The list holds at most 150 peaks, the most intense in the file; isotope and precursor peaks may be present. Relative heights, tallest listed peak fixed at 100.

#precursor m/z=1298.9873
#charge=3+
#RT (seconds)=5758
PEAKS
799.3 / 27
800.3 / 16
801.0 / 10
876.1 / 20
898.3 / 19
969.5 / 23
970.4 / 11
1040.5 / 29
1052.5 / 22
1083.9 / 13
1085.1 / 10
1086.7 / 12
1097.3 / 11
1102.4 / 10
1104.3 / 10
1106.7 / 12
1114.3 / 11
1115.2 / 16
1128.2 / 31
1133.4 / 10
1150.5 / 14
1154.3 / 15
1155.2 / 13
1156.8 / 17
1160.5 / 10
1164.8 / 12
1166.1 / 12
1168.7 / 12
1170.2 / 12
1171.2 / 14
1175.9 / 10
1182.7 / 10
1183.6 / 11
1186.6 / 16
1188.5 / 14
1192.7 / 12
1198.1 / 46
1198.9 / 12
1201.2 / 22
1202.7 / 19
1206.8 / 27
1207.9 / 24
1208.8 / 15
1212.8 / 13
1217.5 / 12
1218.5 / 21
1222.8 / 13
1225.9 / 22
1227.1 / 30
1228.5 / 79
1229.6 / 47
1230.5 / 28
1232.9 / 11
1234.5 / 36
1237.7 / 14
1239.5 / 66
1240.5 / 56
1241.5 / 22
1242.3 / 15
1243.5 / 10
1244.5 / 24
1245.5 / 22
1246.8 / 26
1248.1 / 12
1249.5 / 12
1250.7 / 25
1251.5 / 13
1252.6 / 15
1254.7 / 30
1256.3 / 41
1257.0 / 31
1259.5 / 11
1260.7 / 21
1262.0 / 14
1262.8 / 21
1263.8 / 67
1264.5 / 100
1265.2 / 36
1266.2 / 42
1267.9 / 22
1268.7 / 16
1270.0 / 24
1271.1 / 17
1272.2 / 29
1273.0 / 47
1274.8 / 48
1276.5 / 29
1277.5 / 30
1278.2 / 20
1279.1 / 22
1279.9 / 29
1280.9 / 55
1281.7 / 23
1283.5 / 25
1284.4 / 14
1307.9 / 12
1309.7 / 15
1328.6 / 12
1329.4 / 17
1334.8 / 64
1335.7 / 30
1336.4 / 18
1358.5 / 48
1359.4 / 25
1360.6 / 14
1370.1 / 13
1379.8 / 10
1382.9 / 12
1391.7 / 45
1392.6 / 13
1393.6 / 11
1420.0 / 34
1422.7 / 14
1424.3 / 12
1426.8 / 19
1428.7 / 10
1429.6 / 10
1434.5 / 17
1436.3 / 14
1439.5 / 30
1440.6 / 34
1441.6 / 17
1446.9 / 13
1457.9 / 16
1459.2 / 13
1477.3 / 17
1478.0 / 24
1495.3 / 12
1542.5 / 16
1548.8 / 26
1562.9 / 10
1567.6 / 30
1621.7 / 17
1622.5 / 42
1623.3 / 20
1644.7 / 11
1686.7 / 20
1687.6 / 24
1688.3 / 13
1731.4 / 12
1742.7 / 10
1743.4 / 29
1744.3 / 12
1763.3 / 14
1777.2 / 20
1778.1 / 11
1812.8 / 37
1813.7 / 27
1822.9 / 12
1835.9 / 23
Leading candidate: [Carbamidomethyl]-APGQLEC[Carbamidomethyl]ETAIAALNSC[Carbamidomethyl]LRDLDQASLAAVSQQLAPR
Estimated confidence: 0.60
Not ruled out: none
Precursor neutral mass: 3893.940 Da
Peak assignments: b22 2+ = 1228.5, y23 2+ = 1263.8, y25 2+ = 1334.8, y26 2+ = 1391.7, b34 2+ = 1812.8, y14 iso1 = 1440.6, y14 = 1439.5, y10 = 1040.5, b29 2+ = 1548.8, y9 = 969.5, y27 2+ = 1426.8, y28 2+ = 1477.3, b21 2+ = 1171.2, y20 2+ = 1106.7, y9 iso1 = 970.4

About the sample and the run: The proteins were cleaved with trypsin. MS/MS fragmentation: CID. MS2 resolution: low (0.5 m/z tolerance).